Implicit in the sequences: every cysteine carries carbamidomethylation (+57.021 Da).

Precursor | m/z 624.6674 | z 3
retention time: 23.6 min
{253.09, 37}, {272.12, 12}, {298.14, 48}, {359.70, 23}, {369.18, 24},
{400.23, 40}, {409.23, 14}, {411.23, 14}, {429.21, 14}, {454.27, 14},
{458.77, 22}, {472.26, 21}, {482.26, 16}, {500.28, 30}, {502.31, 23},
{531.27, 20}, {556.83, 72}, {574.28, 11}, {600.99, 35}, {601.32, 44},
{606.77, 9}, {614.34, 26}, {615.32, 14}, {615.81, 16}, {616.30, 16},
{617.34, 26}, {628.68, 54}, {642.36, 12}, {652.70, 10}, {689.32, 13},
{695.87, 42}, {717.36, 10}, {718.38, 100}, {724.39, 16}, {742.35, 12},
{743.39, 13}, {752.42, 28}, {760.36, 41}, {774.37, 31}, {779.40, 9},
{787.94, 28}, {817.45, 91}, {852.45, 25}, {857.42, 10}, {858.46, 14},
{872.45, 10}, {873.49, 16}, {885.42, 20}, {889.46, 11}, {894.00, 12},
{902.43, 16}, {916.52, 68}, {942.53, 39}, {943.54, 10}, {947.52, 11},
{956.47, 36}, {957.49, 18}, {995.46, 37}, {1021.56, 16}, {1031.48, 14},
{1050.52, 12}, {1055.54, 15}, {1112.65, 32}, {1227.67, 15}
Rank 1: APEALYDPVVVTDAQKR
Reliability: very high
Modifications: none; Monoisotopic mass: 1870.9789 Da; Intensity explained: 58%; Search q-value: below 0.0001
Peak identities: [(502.31, "y4+"), (617.34, "y5+ +D"), (718.38, "y6+ +T"), (359.70, "y6++"), (817.45, "y7+ +V"), (409.23, "y7++"), (916.52, "y8+ +V"), (458.77, "y8++"), (1112.65, "y10+ +PV"), (556.83, "y10++"), (1227.67, "y11+ +D"), (614.34, "y11++"), (695.87, "y12++ +Y"), (752.42, "y13++ +L"), (787.94, "y14++ +A"), (852.45, "y15++ +E"), (600.99, "y16+++ +P"), (298.14, "b3+ +APE"), (369.18, "b4+ +A"), (482.26, "b5+ +L"), (760.36, "b7+ +YD"), (956.47, "b9+ +PV"), (1055.54, "b10+ +V"), (742.35, "b7-H2O+"), (454.27, "a5+"), (411.23, "internal PEAL"), (601.32, "y16+++ iso1")]

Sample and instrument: organism=Myxococcus xanthus DK 1622. Sample conditions: strain: DK1622 background; material: cells. The enzyme used for digestion was trypsin. The instrument in this experiment was Orbitrap Exploris 480; ions were fragmented by HCD.